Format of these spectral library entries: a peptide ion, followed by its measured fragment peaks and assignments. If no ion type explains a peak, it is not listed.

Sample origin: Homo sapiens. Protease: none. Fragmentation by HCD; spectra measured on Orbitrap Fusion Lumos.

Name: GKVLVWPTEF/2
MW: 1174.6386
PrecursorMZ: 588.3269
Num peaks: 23
120.081 100 Imm-F
159.092 10 Imm-W
166.086 61 y1
186.124 23 b2
267.182 10 b3-H2O
277.118 46 y2-H2O
285.190 8 b3
310.140 16 internal PTE-H2O
312.228 11 internal VLV
328.150 12 internal PTE
370.281 9 a4
385.187 8 internal WPT
398.277 17 b4
469.351 13 a5
475.218 9 y4-H2O
493.229 56 y4
497.344 54 b5
498.309 8 internal VLVW
655.428 8 a6
679.309 54 y5
683.422 36 b6
863.515 11 b8-H2O
881.522 9 b8
Certainty: 0.99